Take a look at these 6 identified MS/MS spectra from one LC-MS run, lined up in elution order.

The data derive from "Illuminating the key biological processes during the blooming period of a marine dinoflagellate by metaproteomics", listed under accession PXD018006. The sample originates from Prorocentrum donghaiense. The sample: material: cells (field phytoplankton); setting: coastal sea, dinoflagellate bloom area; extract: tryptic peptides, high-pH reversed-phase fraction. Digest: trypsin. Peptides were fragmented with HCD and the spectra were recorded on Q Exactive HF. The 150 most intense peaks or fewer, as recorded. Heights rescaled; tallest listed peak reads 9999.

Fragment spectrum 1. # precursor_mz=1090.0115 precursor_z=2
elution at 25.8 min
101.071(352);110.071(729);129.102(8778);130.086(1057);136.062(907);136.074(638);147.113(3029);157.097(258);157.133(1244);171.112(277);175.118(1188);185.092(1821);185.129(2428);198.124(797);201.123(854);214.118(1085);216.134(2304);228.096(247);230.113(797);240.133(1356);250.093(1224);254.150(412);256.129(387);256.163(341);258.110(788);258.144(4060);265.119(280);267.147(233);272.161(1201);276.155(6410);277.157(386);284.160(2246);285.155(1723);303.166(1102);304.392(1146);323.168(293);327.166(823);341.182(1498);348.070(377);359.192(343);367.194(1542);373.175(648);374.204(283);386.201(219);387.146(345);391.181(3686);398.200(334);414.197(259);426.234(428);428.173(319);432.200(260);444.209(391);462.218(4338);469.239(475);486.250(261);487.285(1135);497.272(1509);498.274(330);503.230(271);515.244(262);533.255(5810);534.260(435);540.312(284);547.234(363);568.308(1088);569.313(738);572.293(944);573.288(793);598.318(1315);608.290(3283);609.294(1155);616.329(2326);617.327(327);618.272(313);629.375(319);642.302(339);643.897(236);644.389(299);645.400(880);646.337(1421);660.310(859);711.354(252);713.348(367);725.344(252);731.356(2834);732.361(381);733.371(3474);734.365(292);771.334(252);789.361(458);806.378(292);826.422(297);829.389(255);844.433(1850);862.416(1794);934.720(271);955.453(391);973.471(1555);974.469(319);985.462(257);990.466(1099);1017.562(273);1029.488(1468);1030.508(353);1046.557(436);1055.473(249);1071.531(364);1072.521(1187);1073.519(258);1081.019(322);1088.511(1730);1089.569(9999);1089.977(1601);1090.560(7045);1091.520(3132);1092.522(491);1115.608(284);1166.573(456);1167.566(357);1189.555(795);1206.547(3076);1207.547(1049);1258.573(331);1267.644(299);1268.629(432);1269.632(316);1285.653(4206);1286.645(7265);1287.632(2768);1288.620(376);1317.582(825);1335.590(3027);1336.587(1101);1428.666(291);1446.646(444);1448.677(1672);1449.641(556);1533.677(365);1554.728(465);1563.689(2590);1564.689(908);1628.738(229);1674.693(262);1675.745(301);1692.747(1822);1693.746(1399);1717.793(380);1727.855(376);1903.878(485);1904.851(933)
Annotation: imm. Q = 101.071 | y1-H2O = 129.102 | y1-NH3 = 130.086 | y1 = 147.113 | a2 = 157.133 | b2 = 185.129 | int(SK-H2O) = 198.124 | int(SL) = 201.123 | int(SK) = 216.134 | int(TQ) = 230.113 | b3-H2O = 254.150 | int(LAA) = 256.163 | int(QE) = 258.110 | y2-H2O = 258.144 | b3 = 272.161 | y2 = 276.155 | y2 M+1 = 277.157 | int(SSK-H2O) = 285.155 | int(SSK) = 303.166 | b4-H2O = 341.182 | b4 = 359.192 | y3-H2O = 373.175 | int(ASSK) = 374.204 | y3 = 391.181 | y4-H2O = 444.209 | y4 = 462.218 | b5 = 487.285 | y5-H2O = 515.244 | y5 = 533.255 | y5 M+1 = 534.260 | b6-H2O = 598.318 | b6 = 616.329 | b6 M+1 = 617.327 | y6 = 646.337 | b7-H2O = 713.348 | b7 = 731.356 | b7 M+1 = 732.361 | y7 = 733.371 | b8-H2O = 826.422 | b8 = 844.433 | y8 = 862.416 | b9-H2O = 955.453 | b9 = 973.471 | b9 M+1 = 974.469 | y9 = 990.466 | p-H2O^2 = 1081.019 | b11 = 1189.555 | y11 = 1206.547 | y11 M+1 = 1207.547 | y12-H2O = 1317.582 | y12 = 1335.590 | y12 M+1 = 1336.587 | b13-H2O = 1428.666 | b13 = 1446.646 | y13 = 1448.677 | b14 = 1533.677 | y14 = 1563.689 | y14 M+1 = 1564.689 | b15-H2O = 1628.738 | y15 = 1692.747 | y15 M+1 = 1693.746 | b16 = 1717.793 | b18 = 1903.878
Rank 1: LASSKQ[+0.9840]DLEDTQESLAADEK
Estimated confidence: firm
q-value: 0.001 | Protein match: Uncharacterized protein (PCOR1329_LOCUS1608, A0ABN9PD86)

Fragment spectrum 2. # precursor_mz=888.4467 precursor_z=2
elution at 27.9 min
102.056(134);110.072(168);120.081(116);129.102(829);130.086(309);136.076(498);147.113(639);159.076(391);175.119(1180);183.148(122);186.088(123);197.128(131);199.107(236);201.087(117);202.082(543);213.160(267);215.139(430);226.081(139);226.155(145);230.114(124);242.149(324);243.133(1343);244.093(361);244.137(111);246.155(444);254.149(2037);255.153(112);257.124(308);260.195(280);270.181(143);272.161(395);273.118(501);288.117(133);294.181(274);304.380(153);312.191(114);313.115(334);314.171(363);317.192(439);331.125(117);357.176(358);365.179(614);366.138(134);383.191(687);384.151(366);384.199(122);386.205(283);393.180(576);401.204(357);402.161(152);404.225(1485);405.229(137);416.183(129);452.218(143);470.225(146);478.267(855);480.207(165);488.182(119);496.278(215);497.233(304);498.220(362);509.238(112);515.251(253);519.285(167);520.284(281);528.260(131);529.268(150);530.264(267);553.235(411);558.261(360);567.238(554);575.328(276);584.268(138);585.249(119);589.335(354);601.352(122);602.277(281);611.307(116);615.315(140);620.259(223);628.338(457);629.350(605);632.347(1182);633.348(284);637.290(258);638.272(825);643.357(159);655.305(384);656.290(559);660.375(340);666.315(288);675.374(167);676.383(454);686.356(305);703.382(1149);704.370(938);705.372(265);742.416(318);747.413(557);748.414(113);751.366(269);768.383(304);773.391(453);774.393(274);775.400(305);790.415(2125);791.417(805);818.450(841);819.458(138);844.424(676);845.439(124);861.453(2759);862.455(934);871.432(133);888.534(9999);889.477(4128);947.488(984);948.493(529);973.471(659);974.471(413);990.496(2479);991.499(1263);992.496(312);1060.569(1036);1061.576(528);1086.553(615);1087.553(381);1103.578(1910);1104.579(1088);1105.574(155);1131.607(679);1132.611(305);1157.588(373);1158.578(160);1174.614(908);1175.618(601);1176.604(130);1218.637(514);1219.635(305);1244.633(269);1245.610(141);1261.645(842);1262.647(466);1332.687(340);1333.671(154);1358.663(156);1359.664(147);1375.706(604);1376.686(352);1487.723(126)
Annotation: imm. E = 102.056 | b2 = 159.076 | y1 = 175.119 | int(TL-H2O) = 197.128 | int(EA) = 201.087 | int(NS) = 202.082 | int(TL) = 215.139 | int(EN-H2O) = 226.081 | int(ASA) = 230.114 | int(LE) = 243.133 | int(EN) = 244.093 | int(LE) M+1 = 244.137 | y2 = 246.155 | b3-H2O = 254.149 | b3-H2O M+1 = 255.153 | b3 = 272.161 | int(NSA) = 273.118 | int(EAS) = 288.117 | int(ENS-H2O) = 313.115 | int(ALE) = 314.171 | y3 = 317.192 | int(ENS) = 331.125 | int(LEN) = 357.176 | b4-H2O = 383.191 | int(NSAL) = 386.205 | b4 = 401.204 | int(ENSA) = 402.161 | y4 = 404.225 | y4 M+1 = 405.229 | b5-H2O = 497.233 | b5-NH3 = 498.220 | y5 = 575.328 | b6-H2O = 584.268 | b6-NH3 = 585.249 | b6 = 602.277 | y6-NH3 = 615.315 | y6 = 632.347 | y6 M+1 = 633.348 | b7-H2O = 655.305 | b7-NH3 = 656.290 | y7-NH3 = 686.356 | y7 = 703.382 | b8-H2O = 768.383 | y8-NH3 = 773.391 | y8-NH3 M+1 = 774.393 | y8 = 790.415 | y8 M+1 = 791.417 | y9-NH3 = 844.424 | y9 = 861.453 | y9 M+1 = 862.455 | y10-NH3 = 973.471 | y10-NH3 M+1 = 974.471 | y10 = 990.496 | y10 M+1 = 991.499 | y10 M+2 = 992.496 | y11-NH3 = 1086.553 | y11-NH3 M+1 = 1087.553 | y11 = 1103.578 | y11 M+1 = 1104.579 | y11 M+2 = 1105.574 | y12-NH3 = 1157.588 | y12 = 1174.614 | y12 M+1 = 1175.618 | y13-NH3 = 1244.633 | y13 = 1261.645 | y13 M+1 = 1262.647 | y14-NH3 = 1358.663 | y14-NH3 M+1 = 1359.664
Rank 1: GTLENSALEASAGK[+43.0058]SAAR
Estimated confidence: good
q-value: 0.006

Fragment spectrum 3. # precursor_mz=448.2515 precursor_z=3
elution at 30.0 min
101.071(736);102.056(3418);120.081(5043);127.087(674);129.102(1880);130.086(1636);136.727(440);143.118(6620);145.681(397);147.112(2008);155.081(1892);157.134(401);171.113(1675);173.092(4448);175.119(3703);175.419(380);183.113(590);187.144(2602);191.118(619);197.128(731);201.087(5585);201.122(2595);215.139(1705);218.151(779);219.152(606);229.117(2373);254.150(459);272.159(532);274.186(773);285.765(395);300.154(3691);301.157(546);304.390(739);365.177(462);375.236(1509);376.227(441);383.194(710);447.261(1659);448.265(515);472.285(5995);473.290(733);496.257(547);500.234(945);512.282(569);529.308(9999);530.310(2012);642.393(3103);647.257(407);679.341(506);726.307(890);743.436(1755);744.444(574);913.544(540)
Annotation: imm. E = 102.056 | int(GP-CO) = 127.087 | int(AV-CO) = 143.118 | int(GP) = 155.081 | int(AV) = 171.113 | a2 = 173.092 | y1 = 175.119 | int(VT-H2O) = 183.113 | int(TL-CO) = 187.144 | int(TL-H2O) = 197.128 | b2 = 201.087 | int(VT) = 201.122 | int(TL) = 215.139 | int(EV) = 229.117 | a3 = 272.159 | y2 = 274.186 | b3 = 300.154 | b3 M+1 = 301.157 | y3 = 375.236 | y4 = 472.285 | y4 M+1 = 473.290 | b5 = 500.234 | y5-NH3 = 512.282 | y5 = 529.308 | y5 M+1 = 530.310 | y6 = 642.393 | y7 = 743.436 | y7 M+1 = 744.444 | y9 = 913.544
Rank 1: AEVEAVTLGPTVR isolated at M+1
Estimated confidence: firm
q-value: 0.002 | Protein match: 40S ribosomal protein S14 (PCOR1329_LOCUS12420, A0ABN9QM81)

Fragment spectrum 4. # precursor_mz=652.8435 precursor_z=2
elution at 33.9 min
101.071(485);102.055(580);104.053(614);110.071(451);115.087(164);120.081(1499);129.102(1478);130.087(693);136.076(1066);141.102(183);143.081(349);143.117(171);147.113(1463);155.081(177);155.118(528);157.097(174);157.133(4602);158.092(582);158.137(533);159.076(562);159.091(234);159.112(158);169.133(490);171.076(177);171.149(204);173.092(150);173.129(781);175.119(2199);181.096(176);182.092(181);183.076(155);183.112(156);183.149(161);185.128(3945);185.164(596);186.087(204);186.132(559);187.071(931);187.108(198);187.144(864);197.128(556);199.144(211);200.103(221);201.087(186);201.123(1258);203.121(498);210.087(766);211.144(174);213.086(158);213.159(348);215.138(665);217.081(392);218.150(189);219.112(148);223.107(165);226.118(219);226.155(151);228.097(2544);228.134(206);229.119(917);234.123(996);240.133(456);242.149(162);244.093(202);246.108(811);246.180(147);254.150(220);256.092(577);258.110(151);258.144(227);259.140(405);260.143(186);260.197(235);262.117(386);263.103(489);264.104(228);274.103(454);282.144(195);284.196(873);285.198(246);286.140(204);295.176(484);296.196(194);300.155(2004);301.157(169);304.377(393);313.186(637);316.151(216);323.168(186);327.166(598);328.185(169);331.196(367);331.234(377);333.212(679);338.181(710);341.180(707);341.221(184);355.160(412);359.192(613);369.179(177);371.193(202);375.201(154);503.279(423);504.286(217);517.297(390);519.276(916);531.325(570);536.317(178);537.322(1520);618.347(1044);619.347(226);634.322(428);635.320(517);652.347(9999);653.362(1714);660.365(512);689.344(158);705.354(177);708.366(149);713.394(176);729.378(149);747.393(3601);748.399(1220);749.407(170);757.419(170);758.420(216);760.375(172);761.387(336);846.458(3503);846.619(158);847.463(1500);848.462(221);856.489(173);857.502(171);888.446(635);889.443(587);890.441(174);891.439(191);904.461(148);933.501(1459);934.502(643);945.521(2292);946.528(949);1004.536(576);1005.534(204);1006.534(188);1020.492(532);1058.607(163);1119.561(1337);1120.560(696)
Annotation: imm. E = 102.055 | a2 = 157.133 | y1-NH3 = 158.092 | a2 M+1 = 158.137 | y1 = 175.119 | b2 = 185.128 | b2 M+1 = 186.132 | int(ASV-H2O) = 240.133 | int(DAS-H2O) = 256.092 | int(ASV) = 258.144 | int(DAS) = 274.103 | b3-H2O = 282.144 | b3 = 300.155 | b3 M+1 = 301.157 | int(VSE) = 316.151 | b4 = 371.193 | y5 = 531.325 | p^2 = 652.347 | y6 = 660.365 | y7-H2O = 729.378 | y7 = 747.393 | y7 M+1 = 748.399 | y7 M+2 = 749.407 | y8 = 846.458 | y8 M+1 = 847.463 | y8 M+2 = 848.462 | y9 = 933.501 | y9 M+1 = 934.502 | y10 = 1004.536 | y10 M+1 = 1005.534 | y10 M+2 = 1006.534 | y11 = 1119.561 | y11 M+1 = 1120.560
Rank 1: ALDASVSEATAIR isolated at M+1
Estimated confidence: good
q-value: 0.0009

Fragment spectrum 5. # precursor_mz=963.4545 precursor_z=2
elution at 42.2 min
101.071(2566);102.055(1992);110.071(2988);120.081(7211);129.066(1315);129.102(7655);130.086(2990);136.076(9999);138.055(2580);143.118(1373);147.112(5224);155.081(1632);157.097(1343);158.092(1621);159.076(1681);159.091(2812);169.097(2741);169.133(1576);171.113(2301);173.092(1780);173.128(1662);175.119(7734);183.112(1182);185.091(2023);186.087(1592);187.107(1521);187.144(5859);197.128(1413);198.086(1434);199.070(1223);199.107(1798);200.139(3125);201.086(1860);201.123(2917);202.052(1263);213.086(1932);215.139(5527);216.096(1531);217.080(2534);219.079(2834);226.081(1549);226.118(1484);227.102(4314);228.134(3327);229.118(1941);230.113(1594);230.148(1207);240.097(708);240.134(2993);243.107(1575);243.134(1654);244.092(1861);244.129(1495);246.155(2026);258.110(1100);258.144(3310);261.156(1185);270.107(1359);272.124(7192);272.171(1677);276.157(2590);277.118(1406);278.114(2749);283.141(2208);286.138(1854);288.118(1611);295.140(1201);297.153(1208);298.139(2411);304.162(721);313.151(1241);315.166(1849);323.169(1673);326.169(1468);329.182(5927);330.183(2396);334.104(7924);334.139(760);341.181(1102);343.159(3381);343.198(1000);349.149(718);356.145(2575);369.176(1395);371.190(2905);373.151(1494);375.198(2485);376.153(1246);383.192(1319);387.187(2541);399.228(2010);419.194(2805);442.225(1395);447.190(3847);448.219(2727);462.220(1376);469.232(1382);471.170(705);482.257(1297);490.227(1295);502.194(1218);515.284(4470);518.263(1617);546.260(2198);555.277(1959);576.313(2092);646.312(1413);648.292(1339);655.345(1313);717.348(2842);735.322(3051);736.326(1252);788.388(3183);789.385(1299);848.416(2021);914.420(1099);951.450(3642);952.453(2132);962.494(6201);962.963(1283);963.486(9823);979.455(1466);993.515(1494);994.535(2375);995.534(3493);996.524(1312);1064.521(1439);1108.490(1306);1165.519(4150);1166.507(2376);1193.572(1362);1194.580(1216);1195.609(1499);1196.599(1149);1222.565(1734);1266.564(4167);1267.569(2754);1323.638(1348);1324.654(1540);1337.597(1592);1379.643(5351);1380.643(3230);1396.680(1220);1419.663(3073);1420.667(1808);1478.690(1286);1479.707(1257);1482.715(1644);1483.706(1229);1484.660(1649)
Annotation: imm. E = 102.055 | b2-CH4SO = 155.081 | y1-NH3 = 158.092 | y1 = 175.119 | b2 = 219.079 | b3-CH4SO = 270.107 | y2 = 304.162 | b3 = 334.104 | y3 = 375.198 | b4-CH4SO = 383.192 | a4 = 419.194 | b4 = 447.190 | y4 = 490.227 | y6 = 648.292 | b6-H2O = 655.345 | y7 = 735.322 | y7 M+1 = 736.326 | y8 = 848.416 | y9 = 979.455 | y14 = 1478.690
Rank 1: AM[+15.9949]DLILTGDMLSASDAER isolated at M+1
Estimated confidence: good
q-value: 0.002 | Protein match: Enoyl-CoA hydratase (PCOR1329_LOCUS27885, A0ABN9SC49)

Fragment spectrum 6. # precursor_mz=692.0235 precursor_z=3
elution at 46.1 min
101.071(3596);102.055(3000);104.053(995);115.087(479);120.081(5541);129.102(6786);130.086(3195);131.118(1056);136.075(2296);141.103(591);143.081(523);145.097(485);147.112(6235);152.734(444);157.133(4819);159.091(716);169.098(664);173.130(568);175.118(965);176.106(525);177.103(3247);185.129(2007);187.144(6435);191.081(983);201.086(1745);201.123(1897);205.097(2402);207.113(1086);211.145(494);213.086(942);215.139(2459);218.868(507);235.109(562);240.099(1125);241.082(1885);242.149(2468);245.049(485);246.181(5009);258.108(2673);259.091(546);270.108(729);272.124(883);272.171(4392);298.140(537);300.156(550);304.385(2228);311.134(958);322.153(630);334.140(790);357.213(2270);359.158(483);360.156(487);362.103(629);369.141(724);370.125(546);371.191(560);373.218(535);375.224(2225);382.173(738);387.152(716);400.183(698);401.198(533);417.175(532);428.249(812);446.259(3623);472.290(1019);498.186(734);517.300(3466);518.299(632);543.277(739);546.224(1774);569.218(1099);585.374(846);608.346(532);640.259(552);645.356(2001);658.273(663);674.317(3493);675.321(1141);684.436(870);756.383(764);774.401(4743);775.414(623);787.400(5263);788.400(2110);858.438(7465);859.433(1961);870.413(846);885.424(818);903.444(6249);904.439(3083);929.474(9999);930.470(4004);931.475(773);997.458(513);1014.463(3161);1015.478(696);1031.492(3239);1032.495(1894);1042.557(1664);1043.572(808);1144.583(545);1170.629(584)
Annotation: imm. Q = 101.071 | imm. E = 102.055 | imm. M = 104.053 | int(AA-CO) = 115.087 | y1-H2O = 129.102 | y1-NH3 = 130.086 | int(AA) = 143.081 | y1 = 147.112 | int(AI-CO) = 157.133 | int(AI) = 185.129 | int(AE) = 201.086 | int(QE-H2O) = 240.099 | int(EQ[+0.9840]-H2O) = 241.082 | int(LQ) = 242.149 | y2 = 246.181 | int(QE) = 258.108 | int(EQ[+0.9840]) = 259.091 | int(AAE) = 272.124 | int(AID) = 300.156 | y3-H2O = 357.213 | int(DML) = 360.156 | int(DDM) = 362.103 | int(QEQ[+0.9840]-H2O) = 369.141 | int(LQE) = 371.191 | y3 = 375.224 | int(QEQ[+0.9840]) = 387.152 | int(Q[+0.9840]QAA) = 400.183 | b4 = 428.249 | y4 = 446.259 | y5 = 517.300 | y5 M+1 = 518.299 | b5 = 543.277 | y6 = 645.356 | b6 = 674.317 | b6 M+1 = 675.321 | y7-H2O = 756.383 | y7 = 774.401 | b7 = 787.400 | b7 M+1 = 788.400 | b8 = 858.438 | b8 M+1 = 859.433 | y8-H2O = 885.424 | y8 = 903.444 | y8 M+1 = 904.439 | b9 = 929.474 | b9 M+1 = 930.470 | b9 M+2 = 931.475 | y9-NH3 = 1014.463 | y9 = 1031.492 | y9 M+1 = 1032.495 | b10 = 1042.557 | y10 = 1144.583
Rank 1: KAIDDMLAALQEQ[+0.9840]QAAEVK isolated at M+1
Estimated confidence: good